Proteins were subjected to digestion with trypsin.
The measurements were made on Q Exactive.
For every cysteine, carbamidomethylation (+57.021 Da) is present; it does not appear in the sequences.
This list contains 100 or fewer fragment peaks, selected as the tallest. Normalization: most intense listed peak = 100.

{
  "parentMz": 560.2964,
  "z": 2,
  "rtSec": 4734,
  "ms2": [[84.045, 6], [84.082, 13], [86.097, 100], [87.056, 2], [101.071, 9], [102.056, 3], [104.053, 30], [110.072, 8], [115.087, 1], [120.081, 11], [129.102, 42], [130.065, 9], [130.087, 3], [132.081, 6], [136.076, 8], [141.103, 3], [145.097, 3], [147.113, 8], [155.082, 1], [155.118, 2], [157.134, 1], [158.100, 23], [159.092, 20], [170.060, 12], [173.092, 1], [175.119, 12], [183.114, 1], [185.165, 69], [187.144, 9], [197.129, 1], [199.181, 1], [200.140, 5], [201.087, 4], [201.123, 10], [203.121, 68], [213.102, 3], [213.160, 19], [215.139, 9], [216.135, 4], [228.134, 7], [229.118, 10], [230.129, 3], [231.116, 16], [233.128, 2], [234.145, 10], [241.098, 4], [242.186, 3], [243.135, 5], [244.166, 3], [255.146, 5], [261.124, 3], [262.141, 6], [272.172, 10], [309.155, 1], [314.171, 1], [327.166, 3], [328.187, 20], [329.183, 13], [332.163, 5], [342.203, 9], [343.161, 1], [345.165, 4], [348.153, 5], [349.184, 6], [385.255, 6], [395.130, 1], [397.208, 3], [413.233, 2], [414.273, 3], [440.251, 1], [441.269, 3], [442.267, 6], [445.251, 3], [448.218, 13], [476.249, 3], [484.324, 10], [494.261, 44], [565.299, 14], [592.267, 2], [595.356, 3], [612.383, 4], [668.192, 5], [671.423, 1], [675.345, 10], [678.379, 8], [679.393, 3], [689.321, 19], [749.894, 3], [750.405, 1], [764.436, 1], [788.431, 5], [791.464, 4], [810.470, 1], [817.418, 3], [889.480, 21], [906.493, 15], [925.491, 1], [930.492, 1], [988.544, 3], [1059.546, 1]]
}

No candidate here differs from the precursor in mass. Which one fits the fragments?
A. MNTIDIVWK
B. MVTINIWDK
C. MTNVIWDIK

Result: B, MVTINIWDK. b and y ions matched in the spectrum: 2 for A, 10 for B and 2 for C.

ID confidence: firm, 99%
Fragment ions: 84.082 Imm-K-NH3; 86.097 Imm-L/I; 87.056 Imm-N; 104.053 Imm-M; 129.102 y1-H2O; 130.087 y1-NH3; 147.113 y1; 159.092 Imm-W; 203.121 a2; 213.102 b2-H2O; 231.116 b2; 262.141 y2; 329.183 internal-TIN; 332.163 b3; 442.267 internal-TINI; 445.251 b4; 448.218 y3; 675.345 y5; 788.431 y6; 889.480 y7; 988.544 y8
Probably mixed in: VIDLLAPYSK/2 at m/z 559.83, with 213.160 b2; 234.145 y2; 328.187 b3; 397.208 y3; 441.269 b4; 494.261 y4; 565.299 y5; 678.379 y6; 791.464 y7; 906.493 y8